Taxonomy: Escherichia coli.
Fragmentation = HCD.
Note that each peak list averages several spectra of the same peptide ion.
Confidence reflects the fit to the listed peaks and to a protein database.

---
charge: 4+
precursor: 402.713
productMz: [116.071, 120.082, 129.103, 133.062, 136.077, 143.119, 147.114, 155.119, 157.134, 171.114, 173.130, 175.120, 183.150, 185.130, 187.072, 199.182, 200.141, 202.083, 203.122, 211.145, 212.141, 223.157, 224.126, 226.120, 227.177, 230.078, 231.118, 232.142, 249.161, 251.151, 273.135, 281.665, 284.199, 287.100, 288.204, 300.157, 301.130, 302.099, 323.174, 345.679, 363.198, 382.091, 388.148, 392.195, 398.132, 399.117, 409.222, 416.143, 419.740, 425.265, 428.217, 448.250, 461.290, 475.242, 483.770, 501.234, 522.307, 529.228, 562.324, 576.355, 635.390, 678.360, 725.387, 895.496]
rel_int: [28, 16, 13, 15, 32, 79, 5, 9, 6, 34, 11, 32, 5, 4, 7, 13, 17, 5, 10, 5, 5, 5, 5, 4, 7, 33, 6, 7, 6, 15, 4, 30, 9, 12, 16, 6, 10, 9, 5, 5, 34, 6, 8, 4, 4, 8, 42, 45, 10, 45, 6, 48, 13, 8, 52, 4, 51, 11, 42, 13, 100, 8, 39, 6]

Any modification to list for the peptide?
No, none to report.

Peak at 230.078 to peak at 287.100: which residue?
Taking the difference yields 57.022, in agreement with glycine (G), residue mass 57.021.

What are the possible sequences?
NDGEILAGIYHHLR - 99%

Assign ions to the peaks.
175.120: y1
288.204: y2
425.265: y3
562.324: y4
281.665: y4++
725.387: y5
363.198: y5++
419.740: y6++
895.496: y7
448.250: y7++
483.770: y8++
230.078: b2
287.100: b3
416.143: b4
529.228: b5
398.132: b4-H2O
399.117: b4-NH3
202.083: a2
388.148: a4
501.234: a5
143.119: internal-GI-CO
157.134: internal-LA-CO
171.114: internal-GI
185.130: internal-LA
187.072: internal-GE
199.182: internal-IL-CO
223.157: internal-HL-CO
227.177: internal-IL
251.151: internal-HL
273.135: internal-YH-CO
300.157: internal-GEI
301.130: internal-YH
302.099: internal-DGE
136.077: immonium Y

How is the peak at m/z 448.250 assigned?
What appears at m/z 448.250 is y7++, namely the last 7 residues (GIYHHLR), charge 2+.

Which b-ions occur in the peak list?
b2, b3, b4 and b5.

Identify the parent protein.
Formate dehydrogenase, nitrate-inducible, major subunit (fdnG, P24183), residues 648 to 661.

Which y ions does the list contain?
y1, y2, y3, y4, y5, y6, y7 and y8.